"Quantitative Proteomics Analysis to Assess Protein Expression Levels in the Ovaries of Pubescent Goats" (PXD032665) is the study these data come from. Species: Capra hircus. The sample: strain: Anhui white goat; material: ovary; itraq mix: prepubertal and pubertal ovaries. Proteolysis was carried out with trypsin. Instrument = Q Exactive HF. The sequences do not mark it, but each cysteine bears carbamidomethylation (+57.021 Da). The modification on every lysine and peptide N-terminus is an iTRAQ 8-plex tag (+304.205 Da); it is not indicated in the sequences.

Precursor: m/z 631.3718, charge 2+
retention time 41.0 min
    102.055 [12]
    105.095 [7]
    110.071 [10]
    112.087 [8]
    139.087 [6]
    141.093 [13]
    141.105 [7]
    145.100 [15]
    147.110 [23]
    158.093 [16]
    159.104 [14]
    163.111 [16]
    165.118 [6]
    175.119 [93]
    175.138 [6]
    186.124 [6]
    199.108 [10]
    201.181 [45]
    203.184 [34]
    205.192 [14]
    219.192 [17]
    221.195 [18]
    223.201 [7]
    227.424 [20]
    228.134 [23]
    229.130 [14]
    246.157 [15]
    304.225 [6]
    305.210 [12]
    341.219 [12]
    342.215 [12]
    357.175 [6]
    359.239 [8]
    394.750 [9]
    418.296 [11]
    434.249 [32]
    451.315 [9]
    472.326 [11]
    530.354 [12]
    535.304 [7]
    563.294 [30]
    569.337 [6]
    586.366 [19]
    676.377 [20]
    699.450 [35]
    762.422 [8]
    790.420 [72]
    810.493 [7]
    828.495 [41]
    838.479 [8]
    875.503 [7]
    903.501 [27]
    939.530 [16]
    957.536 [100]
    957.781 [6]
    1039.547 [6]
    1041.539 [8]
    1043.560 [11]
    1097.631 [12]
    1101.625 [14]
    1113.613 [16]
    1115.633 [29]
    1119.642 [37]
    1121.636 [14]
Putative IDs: {"EELNLLAR": "99%"}
Elemental formula: C48[13C]7H96N15[15N]O17
Theoretical neutral mass: 1260.7345 Da
Precursor error: -4.3 ppm
Intensity explained: 45%
Neutral mass: 1260.729 Da
Fragment ions:
    102.055 [12] <immonium E>
    105.095 [7] <?>
    110.071 [10] <?>
    112.087 [8] <immonium R-NH3>
    139.087 [6] <?>
    141.093 [13] <?>
    141.105 [7] <?>
    145.100 [15] <?>
    147.110 [23] <?>
    158.093 [16] <y(1)-NH3>
    159.104 [14] <?>
    163.111 [16] <?>
    165.118 [6] <?>
    175.119 [93] <y(1)>
    175.138 [6] <?>
    186.124 [6] <?>
    199.108 [10] <?>
    201.181 [45] <?>
    203.184 [34] <?>
    205.192 [14] <?>
    219.192 [17] <?>
    221.195 [18] <?>
    223.201 [7] <?>
    227.424 [20] <?>
    228.134 [23] <?>
    229.130 [14] <y(2)-NH3>
    246.157 [15] <y(2)>
    304.225 [6] <?>
    305.210 [12] <tag ion>
    341.219 [12] <internal-LNL>
    342.215 [12] <y(3)-NH3>
    357.175 [6] <internal-ELN>
    359.239 [8] <y(3)>
    394.750 [9] <?>
    418.296 [11] <?>
    434.249 [32] <b(1)>
    451.315 [9] <?>
    472.326 [11] <y(4)>
    530.354 [12] <?>
    535.304 [7] <a(2)>
    563.294 [30] <b(2)>
    569.337 [6] <y(5)-NH3>
    586.366 [19] <y(5)>
    676.377 [20] <b(3)>
    699.450 [35] <y(6)>
    762.422 [8] <a(4)>
    790.420 [72] <b(4)>
    810.493 [7] <y(7)-H2O>
    828.495 [41] <y(7)>
    838.479 [8] <?>
    875.503 [7] <?>
    903.501 [27] <b(5)>
    939.530 [16] <?>
    957.536 [100] <?>
    957.781 [6] <?>
    1039.547 [6] <?>
    1041.539 [8] <?>
    1043.560 [11] <?>
    1097.631 [12] <?>
    1101.625 [14] <?>
    1113.613 [16] <?>
    1115.633 [29] <?>
    1119.642 [37] <?>
    1121.636 [14] <?>